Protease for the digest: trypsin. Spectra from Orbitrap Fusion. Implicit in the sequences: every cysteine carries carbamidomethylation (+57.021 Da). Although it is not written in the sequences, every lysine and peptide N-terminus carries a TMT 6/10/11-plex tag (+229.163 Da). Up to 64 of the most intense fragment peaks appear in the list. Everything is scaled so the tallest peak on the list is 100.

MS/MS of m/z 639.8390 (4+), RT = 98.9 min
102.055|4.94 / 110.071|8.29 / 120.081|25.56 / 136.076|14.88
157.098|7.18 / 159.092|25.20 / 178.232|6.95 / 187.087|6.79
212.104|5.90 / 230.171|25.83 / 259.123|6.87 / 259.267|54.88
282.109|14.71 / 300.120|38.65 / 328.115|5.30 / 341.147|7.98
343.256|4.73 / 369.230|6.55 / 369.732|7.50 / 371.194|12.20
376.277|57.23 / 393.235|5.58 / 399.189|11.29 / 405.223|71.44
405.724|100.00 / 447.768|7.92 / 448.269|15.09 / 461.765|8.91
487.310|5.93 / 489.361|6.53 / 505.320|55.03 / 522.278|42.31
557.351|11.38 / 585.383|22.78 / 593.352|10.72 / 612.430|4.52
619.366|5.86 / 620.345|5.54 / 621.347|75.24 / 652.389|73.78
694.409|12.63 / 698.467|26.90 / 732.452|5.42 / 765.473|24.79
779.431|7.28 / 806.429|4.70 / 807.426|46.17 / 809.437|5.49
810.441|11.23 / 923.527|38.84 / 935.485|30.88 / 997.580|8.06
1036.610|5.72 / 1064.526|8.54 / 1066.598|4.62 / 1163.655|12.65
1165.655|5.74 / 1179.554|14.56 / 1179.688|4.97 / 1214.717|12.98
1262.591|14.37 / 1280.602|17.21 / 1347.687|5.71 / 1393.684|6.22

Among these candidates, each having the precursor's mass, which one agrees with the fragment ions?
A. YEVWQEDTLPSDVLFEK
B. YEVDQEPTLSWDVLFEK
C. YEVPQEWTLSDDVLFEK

Best fit: A
b and y ions matched: 15 for A, 8 for B and 7 for C.

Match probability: 99%
Fragment annotation:
| m/z | ion |
|---|---|
| 376.277 | y1 |
| 505.320 | y2 |
| 652.389 | y3 |
| 765.473 | y4 |
| 1066.598 | y7 |
| 1163.655 | y8 |
| 393.235 | b1 |
| 522.278 | b2 |
| 621.347 | b3 |
| 807.426 | b4 |
| 935.485 | b5 |
| 1064.526 | b6 |
| 1179.554 | b7 |
| 1280.602 | b8 |
| 1393.684 | b9 |
| 487.310 | y2-H2O |
| 1262.591 | b8-H2O |
| 593.352 | a3 |
| 779.431 | a4 |
| 282.109 | int PSD-H2O |
| 300.120 | int PSD |
| 399.189 | int PSDV |
| 102.055 | Imm-E |
| 120.081 | Imm-F |
| 136.076 | Imm-Y |
| 159.092 | Imm-W |
| 230.171 | tag ion |